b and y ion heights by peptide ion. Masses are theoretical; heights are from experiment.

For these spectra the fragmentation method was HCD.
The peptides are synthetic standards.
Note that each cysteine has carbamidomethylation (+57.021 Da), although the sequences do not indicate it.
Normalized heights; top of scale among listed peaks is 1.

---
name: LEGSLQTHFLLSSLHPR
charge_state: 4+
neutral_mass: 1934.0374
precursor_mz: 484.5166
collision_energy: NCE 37
ions:
  - mz: 175.119
    intensity: 0.20
    ann: "y1"
  - mz: 205.119
    intensity: 0.14
    ann: "y3 2+"
  - mz: 243.134
    intensity: 0.24
    ann: "b2"
  - mz: 261.661
    intensity: 0.03
    ann: "y4 2+"
  - mz: 272.172
    intensity: 0.70
    ann: "y2"
  - mz: 300.155
    intensity: 0.03
    ann: "b3"
  - mz: 305.177
    intensity: 0.04
    ann: "y5 2+"
  - mz: 348.693
    intensity: 0.08
    ann: "y6 2+"
  - mz: 387.187
    intensity: 0.06
    ann: "b4"
  - mz: 402.896
    intensity: 0.01
    ann: "y10 3+"
  - mz: 405.235
    intensity: 0.03
    ann: "y7 2+"
  - mz: 409.231
    intensity: 0.42
    ann: "y3"
  - mz: 433.722
    intensity: 0.01
    ann: "b8 2+"
  - mz: 436.579
    intensity: 0.01
    ann: "y11 3+"
  - mz: 461.777
    intensity: 0.01
    ann: "y8 2+"
  - mz: 500.271
    intensity: 0.01
    ann: "b5"
  - mz: 516.960
    intensity: 0.01
    ann: "y13 3+"
  - mz: 522.315
    intensity: 0.21
    ann: "y4"
  - mz: 535.311
    intensity: 0.02
    ann: "y9 2+"
  - mz: 603.841
    intensity: 0.13
    ann: "y10 2+"
  - mz: 609.347
    intensity: 0.39
    ann: "y5"
  - mz: 628.330
    intensity: 0.03
    ann: "b6"
  - mz: 654.365
    intensity: 0.07
    ann: "y11 2+"
  - mz: 696.379
    intensity: 1.00
    ann: "y6"
  - mz: 718.394
    intensity: 0.01
    ann: "y12 2+"
  - mz: 774.936
    intensity: 0.02
    ann: "y13 2+"
  - mz: 809.463
    intensity: 0.55
    ann: "y7"
  - mz: 818.452
    intensity: 0.01
    ann: "y14 2+"
  - mz: 846.963
    intensity: 0.02
    ann: "y15 2+"
  - mz: 866.437
    intensity: 0.02
    ann: "b8"
  - mz: 922.547
    intensity: 0.36
    ann: "y8"
  - mz: 1013.505
    intensity: 0.01
    ann: "b9"
  - mz: 1069.615
    intensity: 0.32
    ann: "y9"
  - mz: 1126.589
    intensity: 0.01
    ann: "b10"
  - mz: 1206.674
    intensity: 0.05
    ann: "y10"
  - mz: 1307.722
    intensity: 0.02
    ann: "y11"

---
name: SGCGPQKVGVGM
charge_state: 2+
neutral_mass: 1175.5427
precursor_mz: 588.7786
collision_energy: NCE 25
ions:
  - mz: 145.061
    intensity: 0.05
    ann: "b2"
  - mz: 150.058
    intensity: 0.22
    ann: "y1"
  - mz: 207.080
    intensity: 1.00
    ann: "y2"
  - mz: 305.091
    intensity: 0.33
    ann: "b3"
  - mz: 306.148
    intensity: 0.11
    ann: "y3"
  - mz: 358.163
    intensity: 0.01
    ann: "b7 2+"
  - mz: 362.113
    intensity: 0.16
    ann: "b4"
  - mz: 363.170
    intensity: 0.11
    ann: "y4"
  - mz: 407.697
    intensity: 0.02
    ann: "b8 2+"
  - mz: 408.226
    intensity: 0.19
    ann: "y8 2+"
  - mz: 436.208
    intensity: 0.16
    ann: "b9 2+"
  - mz: 459.166
    intensity: 0.01
    ann: "b5"
  - mz: 462.238
    intensity: 0.11
    ann: "y5"
  - mz: 485.742
    intensity: 0.13
    ann: "b10 2+"
  - mz: 514.253
    intensity: 0.11
    ann: "b11 2+"
  - mz: 516.752
    intensity: 0.48
    ann: "y10 2+"
  - mz: 545.263
    intensity: 0.05
    ann: "y11 2+"
  - mz: 587.224
    intensity: 0.12
    ann: "b6"
  - mz: 590.333
    intensity: 0.23
    ann: "y6"
  - mz: 715.319
    intensity: 0.12
    ann: "b7"
  - mz: 718.392
    intensity: 0.04
    ann: "y7"
  - mz: 814.388
    intensity: 0.38
    ann: "b8"
  - mz: 815.444
    intensity: 0.48
    ann: "y8"
  - mz: 871.409
    intensity: 0.48
    ann: "b9"
  - mz: 872.466
    intensity: 0.65
    ann: "y9"
  - mz: 970.477
    intensity: 0.71
    ann: "b10"
  - mz: 1027.499
    intensity: 0.12
    ann: "b11"
  - mz: 1032.496
    intensity: 0.02
    ann: "y10"

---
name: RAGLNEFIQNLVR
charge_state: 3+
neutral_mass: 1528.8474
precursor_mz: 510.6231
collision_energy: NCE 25
ions:
  - mz: 175.119
    intensity: 0.12
    ann: "y1"
  - mz: 228.146
    intensity: 0.01
    ann: "b2"
  - mz: 251.161
    intensity: 0.01
    ann: "y4 2+"
  - mz: 256.651
    intensity: 0.02
    ann: "b5 2+"
  - mz: 274.187
    intensity: 0.12
    ann: "y2"
  - mz: 285.167
    intensity: 0.02
    ann: "b3"
  - mz: 315.190
    intensity: 0.07
    ann: "y5 2+"
  - mz: 321.172
    intensity: 0.17
    ann: "b6 2+"
  - mz: 371.732
    intensity: 0.10
    ann: "y6 2+"
  - mz: 387.271
    intensity: 0.09
    ann: "y3"
  - mz: 394.706
    intensity: 0.12
    ann: "b7 2+"
  - mz: 398.251
    intensity: 0.08
    ann: "b4"
  - mz: 445.266
    intensity: 0.04
    ann: "y7 2+"
  - mz: 451.248
    intensity: 0.05
    ann: "b8 2+"
  - mz: 501.314
    intensity: 0.42
    ann: "y4"
  - mz: 509.788
    intensity: 0.01
    ann: "y8 2+"
  - mz: 512.294
    intensity: 0.18
    ann: "b5"
  - mz: 515.277
    intensity: 0.02
    ann: "b9 2+"
  - mz: 572.299
    intensity: 0.04
    ann: "b10 2+"
  - mz: 628.841
    intensity: 0.05
    ann: "b11 2+"
  - mz: 629.373
    intensity: 1.00
    ann: "y5"
  - mz: 641.337
    intensity: 0.88
    ann: "b6"
  - mz: 742.457
    intensity: 0.42
    ann: "y6"
  - mz: 788.405
    intensity: 0.61
    ann: "b7"
  - mz: 889.525
    intensity: 0.08
    ann: "y7"
  - mz: 901.489
    intensity: 0.12
    ann: "b8"
  - mz: 1018.568
    intensity: 0.01
    ann: "y8"
  - mz: 1029.548
    intensity: 0.02
    ann: "b9"
  - mz: 1143.591
    intensity: 0.01
    ann: "b10"
  - mz: 1256.675
    intensity: 0.01
    ann: "b11"

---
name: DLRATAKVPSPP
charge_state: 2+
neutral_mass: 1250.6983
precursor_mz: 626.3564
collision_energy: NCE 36
ions:
  - mz: 116.071
    intensity: 0.24
    ann: "y1"
  - mz: 213.123
    intensity: 1.00
    ann: "y2"
  - mz: 229.118
    intensity: 0.06
    ann: "b2"
  - mz: 397.208
    intensity: 0.07
    ann: "y4"
  - mz: 476.782
    intensity: 0.10
    ann: "b9 2+"
  - mz: 568.825
    intensity: 0.06
    ann: "b11 2+"
  - mz: 628.341
    intensity: 0.05
    ann: "b6"
  - mz: 756.436
    intensity: 0.17
    ann: "b7"
  - mz: 855.505
    intensity: 0.20
    ann: "b8"
  - mz: 1039.589
    intensity: 0.12
    ann: "b10"

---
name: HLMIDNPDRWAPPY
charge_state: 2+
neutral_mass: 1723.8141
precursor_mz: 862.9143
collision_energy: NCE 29
ions:
  - mz: 182.081
    intensity: 0.03
    ann: "y1"
  - mz: 251.150
    intensity: 0.49
    ann: "b2"
  - mz: 279.134
    intensity: 0.30
    ann: "y2"
  - mz: 376.187
    intensity: 1.00
    ann: "y3"
  - mz: 382.191
    intensity: 0.10
    ann: "b3"
  - mz: 447.224
    intensity: 0.01
    ann: "y4"
  - mz: 495.275
    intensity: 0.05
    ann: "b4"
  - mz: 546.766
    intensity: 0.03
    ann: "b9 2+"
  - mz: 610.302
    intensity: 0.09
    ann: "b5"
  - mz: 639.806
    intensity: 0.03
    ann: "b10 2+"
  - mz: 675.325
    intensity: 0.23
    ann: "b11 2+"
  - mz: 723.851
    intensity: 0.14
    ann: "b12 2+"
  - mz: 724.345
    intensity: 0.10
    ann: "b6"
  - mz: 789.404
    intensity: 0.06
    ann: "y6"
  - mz: 936.424
    intensity: 0.03
    ann: "b8"
  - mz: 1001.484
    intensity: 0.11
    ann: "y8"
  - mz: 1092.526
    intensity: 0.04
    ann: "b9"
  - mz: 1115.527
    intensity: 0.16
    ann: "y9"
  - mz: 1230.554
    intensity: 0.13
    ann: "y10"
  - mz: 1278.605
    intensity: 0.03
    ann: "b10"
  - mz: 1343.638
    intensity: 0.11
    ann: "y11"
  - mz: 1349.642
    intensity: 0.47
    ann: "b11"
  - mz: 1474.678
    intensity: 0.32
    ann: "y12"
  - mz: 1587.762
    intensity: 0.06
    ann: "y13"

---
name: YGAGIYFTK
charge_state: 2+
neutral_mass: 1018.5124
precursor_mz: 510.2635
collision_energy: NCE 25
ions:
  - mz: 147.113
    intensity: 0.08
    ann: "y1"
  - mz: 221.092
    intensity: 1.00
    ann: "b2"
  - mz: 248.160
    intensity: 0.13
    ann: "y2"
  - mz: 279.650
    intensity: 0.01
    ann: "y4 2+"
  - mz: 292.129
    intensity: 0.25
    ann: "b3"
  - mz: 336.192
    intensity: 0.02
    ann: "y5 2+"
  - mz: 349.151
    intensity: 0.09
    ann: "b4"
  - mz: 364.703
    intensity: 0.01
    ann: "y6 2+"
  - mz: 395.229
    intensity: 0.12
    ann: "y3"
  - mz: 400.221
    intensity: 0.07
    ann: "y7 2+"
  - mz: 428.732
    intensity: 0.01
    ann: "y8 2+"
  - mz: 462.235
    intensity: 0.07
    ann: "b5"
  - mz: 558.292
    intensity: 0.32
    ann: "y4"
  - mz: 625.298
    intensity: 0.01
    ann: "b6"
  - mz: 671.376
    intensity: 0.09
    ann: "y5"
  - mz: 728.398
    intensity: 0.46
    ann: "y6"
  - mz: 772.366
    intensity: 0.01
    ann: "b7"
  - mz: 799.435
    intensity: 0.50
    ann: "y7"
  - mz: 856.456
    intensity: 0.73
    ann: "y8"
  - mz: 873.414
    intensity: 0.01
    ann: "b8"

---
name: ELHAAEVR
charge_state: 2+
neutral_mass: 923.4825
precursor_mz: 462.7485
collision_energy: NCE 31
ions:
  - mz: 175.119
    intensity: 0.10
    ann: "y1"
  - mz: 243.134
    intensity: 0.02
    ann: "b2"
  - mz: 274.187
    intensity: 0.38
    ann: "y2"
  - mz: 341.685
    intensity: 1.00
    ann: "y6 2+"
  - mz: 380.193
    intensity: 0.17
    ann: "b3"
  - mz: 398.227
    intensity: 0.06
    ann: "y7 2+"
  - mz: 403.230
    intensity: 0.07
    ann: "y3"
  - mz: 451.230
    intensity: 0.03
    ann: "b4"
  - mz: 474.267
    intensity: 0.35
    ann: "y4"
  - mz: 522.267
    intensity: 0.02
    ann: "b5"
  - mz: 545.304
    intensity: 0.79
    ann: "y5"
  - mz: 651.310
    intensity: 0.02
    ann: "b6"
  - mz: 682.363
    intensity: 0.22
    ann: "y6"
  - mz: 750.378
    intensity: 0.01
    ann: "b7"
  - mz: 795.447
    intensity: 0.01
    ann: "y7"

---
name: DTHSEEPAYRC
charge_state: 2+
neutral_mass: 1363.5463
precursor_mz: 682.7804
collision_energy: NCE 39
ions:
  - mz: 179.048
    intensity: 0.15
    ann: "y1"
  - mz: 217.082
    intensity: 0.11
    ann: "b2"
  - mz: 333.655
    intensity: 0.01
    ann: "y5 2+"
  - mz: 335.150
    intensity: 0.11
    ann: "y2"
  - mz: 354.141
    intensity: 0.46
    ann: "b3"
  - mz: 441.173
    intensity: 0.14
    ann: "b4"
  - mz: 498.213
    intensity: 0.07
    ann: "y3"
  - mz: 569.250
    intensity: 0.06
    ann: "y4"
  - mz: 570.215
    intensity: 0.05
    ann: "b5"
  - mz: 574.743
    intensity: 0.09
    ann: "y9 2+"
  - mz: 593.760
    intensity: 0.01
    ann: "b10 2+"
  - mz: 625.267
    intensity: 0.01
    ann: "y10 2+"
  - mz: 666.303
    intensity: 1.00
    ann: "y5"
  - mz: 699.258
    intensity: 0.05
    ann: "b6"
  - mz: 795.345
    intensity: 0.25
    ann: "y6"
  - mz: 867.348
    intensity: 0.01
    ann: "b8"
  - mz: 924.388
    intensity: 0.26
    ann: "y7"
  - mz: 1011.420
    intensity: 0.73
    ann: "y8"
  - mz: 1148.479
    intensity: 0.04
    ann: "y9"

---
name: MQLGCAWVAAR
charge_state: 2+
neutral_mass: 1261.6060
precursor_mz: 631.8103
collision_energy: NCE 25
ions:
  - mz: 175.119
    intensity: 0.04
    ann: "y1"
  - mz: 246.156
    intensity: 0.05
    ann: "y2"
  - mz: 260.106
    intensity: 0.92
    ann: "b2"
  - mz: 317.193
    intensity: 0.15
    ann: "y3"
  - mz: 373.190
    intensity: 0.22
    ann: "b3"
  - mz: 416.262
    intensity: 0.12
    ann: "y4"
  - mz: 417.208
    intensity: 0.01
    ann: "y7 2+"
  - mz: 430.212
    intensity: 0.04
    ann: "b4"
  - mz: 502.261
    intensity: 0.07
    ann: "y9 2+"
  - mz: 566.290
    intensity: 0.09
    ann: "y10 2+"
  - mz: 590.242
    intensity: 0.03
    ann: "b5"
  - mz: 602.341
    intensity: 0.16
    ann: "y5"
  - mz: 661.280
    intensity: 0.03
    ann: "b6"
  - mz: 673.378
    intensity: 0.17
    ann: "y6"
  - mz: 833.409
    intensity: 0.15
    ann: "y7"
  - mz: 847.359
    intensity: 0.02
    ann: "b7"
  - mz: 890.430
    intensity: 0.73
    ann: "y8"
  - mz: 946.427
    intensity: 0.02
    ann: "b8"
  - mz: 1003.514
    intensity: 1.00
    ann: "y9"
  - mz: 1017.464
    intensity: 0.01
    ann: "b9"
  - mz: 1088.502
    intensity: 0.01
    ann: "b10"
  - mz: 1131.573
    intensity: 0.04
    ann: "y10"

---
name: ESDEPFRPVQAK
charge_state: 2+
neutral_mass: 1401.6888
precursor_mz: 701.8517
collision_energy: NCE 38
ions:
  - mz: 147.113
    intensity: 0.34
    ann: "y1"
  - mz: 217.082
    intensity: 0.13
    ann: "b2"
  - mz: 218.150
    intensity: 0.37
    ann: "y2"
  - mz: 332.109
    intensity: 0.18
    ann: "b3"
  - mz: 346.208
    intensity: 0.10
    ann: "y3"
  - mz: 349.719
    intensity: 0.01
    ann: "y6 2+"
  - mz: 445.277
    intensity: 0.02
    ann: "y4"
  - mz: 461.151
    intensity: 0.02
    ann: "b4"
  - mz: 471.780
    intensity: 0.29
    ann: "y8 2+"
  - mz: 536.301
    intensity: 0.09
    ann: "y9 2+"
  - mz: 542.330
    intensity: 0.21
    ann: "y5"
  - mz: 593.814
    intensity: 0.04
    ann: "y10 2+"
  - mz: 637.330
    intensity: 0.09
    ann: "y11 2+"
  - mz: 698.431
    intensity: 0.17
    ann: "y6"
  - mz: 845.499
    intensity: 0.11
    ann: "y7"
  - mz: 861.374
    intensity: 0.11
    ann: "b7"
  - mz: 942.552
    intensity: 1.00
    ann: "y8"
  - mz: 958.427
    intensity: 0.01
    ann: "b8"
  - mz: 1057.495
    intensity: 0.13
    ann: "b9"
  - mz: 1071.595
    intensity: 0.14
    ann: "y9"
  - mz: 1185.553
    intensity: 0.13
    ann: "b10"
  - mz: 1186.621
    intensity: 0.18
    ann: "y10"
  - mz: 1256.591
    intensity: 0.06
    ann: "b11"
  - mz: 1273.654
    intensity: 0.05
    ann: "y11"

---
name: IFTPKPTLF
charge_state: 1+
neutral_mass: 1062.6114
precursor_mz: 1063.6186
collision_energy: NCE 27
ions:
  - mz: 261.160
    intensity: 0.04
    ann: "b2"
  - mz: 279.170
    intensity: 0.04
    ann: "y2"
  - mz: 362.207
    intensity: 0.04
    ann: "b3"
  - mz: 459.260
    intensity: 0.02
    ann: "b4"
  - mz: 477.271
    intensity: 0.49
    ann: "y4"
  - mz: 587.355
    intensity: 0.09
    ann: "b5"
  - mz: 605.366
    intensity: 0.10
    ann: "y5"
  - mz: 684.408
    intensity: 0.12
    ann: "b6"
  - mz: 702.419
    intensity: 1.00
    ann: "y6"
  - mz: 785.456
    intensity: 0.12
    ann: "b7"
  - mz: 803.466
    intensity: 0.22
    ann: "y7"
  - mz: 898.540
    intensity: 0.32
    ann: "b8"
  - mz: 950.535
    intensity: 0.04
    ann: "y8"